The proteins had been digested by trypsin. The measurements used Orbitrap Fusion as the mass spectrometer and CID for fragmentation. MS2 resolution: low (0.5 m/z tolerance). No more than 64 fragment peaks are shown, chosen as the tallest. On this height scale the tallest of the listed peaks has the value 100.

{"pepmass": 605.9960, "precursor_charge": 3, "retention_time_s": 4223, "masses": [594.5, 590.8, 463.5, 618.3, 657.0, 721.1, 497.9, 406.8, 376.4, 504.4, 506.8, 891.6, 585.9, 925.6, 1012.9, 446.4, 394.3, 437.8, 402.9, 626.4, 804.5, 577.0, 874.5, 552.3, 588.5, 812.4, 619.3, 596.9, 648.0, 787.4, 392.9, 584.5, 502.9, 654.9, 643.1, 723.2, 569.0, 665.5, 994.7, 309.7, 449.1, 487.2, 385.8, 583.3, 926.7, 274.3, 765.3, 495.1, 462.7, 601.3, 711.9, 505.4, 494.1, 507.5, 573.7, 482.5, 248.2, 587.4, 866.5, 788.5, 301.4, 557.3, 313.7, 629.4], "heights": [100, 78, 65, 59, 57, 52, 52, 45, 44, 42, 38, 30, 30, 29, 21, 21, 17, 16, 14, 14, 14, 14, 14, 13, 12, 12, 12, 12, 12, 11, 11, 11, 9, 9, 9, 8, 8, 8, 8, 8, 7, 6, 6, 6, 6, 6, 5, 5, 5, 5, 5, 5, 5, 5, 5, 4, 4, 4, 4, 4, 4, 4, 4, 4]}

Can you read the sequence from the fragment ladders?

Precursor m/z 605.9960 at 3+ works out to 1814.966 Da neutral mass.

y series, C-terminal residue first, counted from water plus a proton (19.018):
y1 376.4: +357.4 = K(+229.16)
y2 504.4: +128.0 = Q
y3 618.3: +113.9 = N
y4 804.5: +186.2 = W
y5 891.6: +87.1 = S
What remains between the final y ion and the whole peptide (MH+)? 924.4 = a gap that this step does not resolve

b series, N-terminal residue first, counted from a proton (1.007):
b(n) 626.4: +625.4 = a gap that this step does not resolve
b(n) 812.4: +186.0 = W
b(n) 925.6: +113.2 = L/I

These steps get as far as [625.4]WLSWNQK[TMT6plex], leaving the gaps open. Any L could be I.

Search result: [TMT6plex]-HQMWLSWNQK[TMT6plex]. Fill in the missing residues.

625.4 = [TMT6plex]-HQM (calculated 625.321)
Its calculated mass is 1814.966 Da, and the precursor gives 1814.966.

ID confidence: 99%
Labelled peaks: 248.2 b2^2 | 309.7 y3^2 | 313.7 b3^2 | 376.4 y1 | 402.9 y4^2 | 406.8 b4^2 | 446.4 y5^2 | 463.5 b5^2 | 497.9 b6-H2O^2 | 502.9 y6^2 | 504.4 y2 | 505.4 y2 isotope | 506.8 b6^2 | 601.3 y3-NH3 | 618.3 y3 | 619.3 y3 isotope | 626.4 b3 | 648.0 b8-H2O^2 | 657.0 b8^2 | 711.9 b9-H2O^2 | 721.1 b9^2 | 787.4 y4-NH3 | 788.5 y4-NH3 isotope | 804.5 y4 | 812.4 b4 | 874.5 y5-NH3 | 891.6 y5 | 925.6 b5 | 926.7 b5 isotope | 994.7 b6-H2O